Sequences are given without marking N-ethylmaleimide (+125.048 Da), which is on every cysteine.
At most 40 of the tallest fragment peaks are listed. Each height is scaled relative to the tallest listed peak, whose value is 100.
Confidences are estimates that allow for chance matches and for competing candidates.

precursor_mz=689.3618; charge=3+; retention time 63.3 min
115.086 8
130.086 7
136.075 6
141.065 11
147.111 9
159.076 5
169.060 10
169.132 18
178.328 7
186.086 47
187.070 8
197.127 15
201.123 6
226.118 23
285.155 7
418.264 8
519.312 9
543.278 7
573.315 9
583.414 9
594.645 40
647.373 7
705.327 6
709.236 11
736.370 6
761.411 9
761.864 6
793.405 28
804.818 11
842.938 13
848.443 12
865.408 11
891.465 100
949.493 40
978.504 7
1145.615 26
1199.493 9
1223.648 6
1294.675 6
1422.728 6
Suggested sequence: ANVPVYQANEEHMPILIK - secure, 99%
Calculated monoisotopic mass: 2065.0666 Da
Observed mass: 2065.064 Da
Stretches of unproven order: A1-N2, N9-M13, P14-I17
Annotation: 130.086 [y1-NH3], 136.075 [Y immonium], 147.111 [y1], 169.060 [b2-NH3], 169.132 [internal-VP-CO], 186.086 [b2], 197.127 [internal-VP], 285.155 [b3], 583.414 [y5], 594.645 [y15³⁺], 793.405 [y13²⁺], 842.938 [y14²⁺], 891.465 [y15²⁺], 1223.648 [y10], 1294.675 [y11], 1422.728 [y12]

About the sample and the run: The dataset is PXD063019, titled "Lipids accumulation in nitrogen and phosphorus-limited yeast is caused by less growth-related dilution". Species in the dataset: Yarrowia lipolytica and Rhodotorula toruloides. The study tests whether lipid accumulation in nitrogen- or phosphorus-limited oleaginous yeasts comes from higher lipid biosynthetic flux or from less dilution by growth, using 13C-glucose tracing and quantitative proteomics in Rhodotorula toruloides and Yarrowia lipolytica. These runs are label-free, absolute-quantification proteomics of R. toruloides lysate spiked with the UPS2 standard and fractionated by reverse-phase HPLC. Sample conditions: strain: IFO0880; material: cells; method: label-free data-dependent acquisition, Orbitrap Fusion Lumos. Protease for the digest: trypsin. Spectra were acquired by HCD fragmentation.